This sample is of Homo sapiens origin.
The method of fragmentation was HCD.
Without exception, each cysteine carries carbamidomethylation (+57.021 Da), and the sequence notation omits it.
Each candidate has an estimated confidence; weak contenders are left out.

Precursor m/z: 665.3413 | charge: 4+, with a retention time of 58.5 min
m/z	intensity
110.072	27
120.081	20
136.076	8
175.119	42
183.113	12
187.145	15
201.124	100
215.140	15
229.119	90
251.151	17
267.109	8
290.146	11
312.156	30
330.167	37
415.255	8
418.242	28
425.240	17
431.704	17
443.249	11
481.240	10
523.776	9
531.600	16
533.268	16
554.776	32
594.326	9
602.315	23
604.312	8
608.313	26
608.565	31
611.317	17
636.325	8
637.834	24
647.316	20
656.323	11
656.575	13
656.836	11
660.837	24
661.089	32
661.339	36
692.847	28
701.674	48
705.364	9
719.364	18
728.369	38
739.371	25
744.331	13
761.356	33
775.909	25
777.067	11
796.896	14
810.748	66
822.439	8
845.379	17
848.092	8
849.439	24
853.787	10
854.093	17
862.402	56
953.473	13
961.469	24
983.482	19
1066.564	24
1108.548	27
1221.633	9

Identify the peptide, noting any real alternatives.
VETLLHEMIHAYLFVTNNDKDR
Confidence in the match: 0.99
Other contenders: -

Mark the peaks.
110.072 imm(H); 120.081 imm(F); 136.076 imm(Y); 175.119 y1; 187.145 int TL-28; 201.124 a2; 215.140 int TL; 229.119 b2; 251.151 int LH; 267.109 int HE; 290.146 y2; 312.156 b3-18; 330.167 b3; 415.255 a4; 418.242 y3; 425.240 b4-18; 431.704 y7^2+; 443.249 b4; 481.240 y8^2+; 531.600 y13^3+; 533.268 y4; 554.776 y9^2+; 602.315 b10^2+; 608.313 y20^4+; 608.565 y20^4+ M+1; 611.317 y10^2+; 637.834 b11^2+; 647.316 y5; 660.837 prec-18^4+; 661.089 prec-17^4+; 661.339 prec-17^4+ M+1; 692.847 y11^2+; 701.674 y17^3+; 719.364 b12^2+; 728.369 y12^2+; 739.371 y18^3+; 744.331 y6-17; 761.356 y6; 775.909 b13^2+; 777.067 y19^3+; 796.896 y13^2+; 810.748 y20^3+; 822.439 b7; 845.379 y7-17; 849.439 b14^2+; 862.402 y7; 953.473 b8; 961.469 y8; 983.482 y16^2+; 1066.564 b9; 1108.548 y9; 1221.633 y10